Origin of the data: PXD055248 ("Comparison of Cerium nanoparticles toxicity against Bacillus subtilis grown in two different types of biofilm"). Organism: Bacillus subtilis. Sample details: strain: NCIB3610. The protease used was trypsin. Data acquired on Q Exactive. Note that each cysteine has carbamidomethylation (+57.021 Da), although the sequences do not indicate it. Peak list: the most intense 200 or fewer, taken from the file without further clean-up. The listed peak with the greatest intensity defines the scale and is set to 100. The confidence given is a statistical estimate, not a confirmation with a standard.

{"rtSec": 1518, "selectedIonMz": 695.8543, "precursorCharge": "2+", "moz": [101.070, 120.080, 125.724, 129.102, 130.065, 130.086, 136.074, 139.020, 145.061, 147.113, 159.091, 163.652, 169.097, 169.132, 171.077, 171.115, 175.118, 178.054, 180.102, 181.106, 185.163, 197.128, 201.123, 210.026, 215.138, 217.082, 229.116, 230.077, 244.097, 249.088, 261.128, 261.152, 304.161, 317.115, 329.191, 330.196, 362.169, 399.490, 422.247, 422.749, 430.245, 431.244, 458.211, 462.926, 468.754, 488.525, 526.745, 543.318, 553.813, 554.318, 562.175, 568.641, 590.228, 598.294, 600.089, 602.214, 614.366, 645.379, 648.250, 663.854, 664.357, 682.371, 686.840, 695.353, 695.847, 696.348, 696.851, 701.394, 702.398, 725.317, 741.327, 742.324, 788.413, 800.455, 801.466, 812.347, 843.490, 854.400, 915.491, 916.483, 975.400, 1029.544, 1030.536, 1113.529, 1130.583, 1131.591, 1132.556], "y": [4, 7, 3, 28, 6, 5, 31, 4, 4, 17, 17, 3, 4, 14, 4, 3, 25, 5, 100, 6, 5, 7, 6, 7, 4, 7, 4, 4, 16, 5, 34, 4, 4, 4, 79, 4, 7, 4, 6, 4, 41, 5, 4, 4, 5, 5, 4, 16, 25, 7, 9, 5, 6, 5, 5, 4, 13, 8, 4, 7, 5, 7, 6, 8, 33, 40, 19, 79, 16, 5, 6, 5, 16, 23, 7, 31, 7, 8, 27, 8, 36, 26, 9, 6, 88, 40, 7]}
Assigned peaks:
* 175.118 = y1
* 329.191 = y3
* 430.245 = y4
* 543.318 = y5
* 614.366 = y6
* 701.394 = y7
* 800.455 = y8
* 915.491 = y9
* 1029.544 = y10
* 1130.583 = y11
* 261.128 = b2
* 362.169 = b3
* 197.128 = b2-CH4SO
* 458.211 = b4-H2O
* 663.854 = precursor-CH4SO++
* 686.840 = precursor-H2O++
* 215.138 = int. LT
* 230.077 = int. ND
* 249.088 = int. M(ox)T
* 330.196 = y3 iso1
* 664.357 = precursor-CH4SO++ iso1
* 702.398 = y7 iso1
* 801.466 = y8 iso1
* 1131.591 = y11 iso1
Candidate: LM(ox)TNDVSALTPGR (99%)
Modified residues: oxidation on M2
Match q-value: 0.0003
Protein match: Aminomethyltransferase (gcvT, P54378)
Protein's organism: Bacillus subtilis
Measured neutral mass: 1389.694 Da
Residues the ladder does not order: L1-M2, P11-G12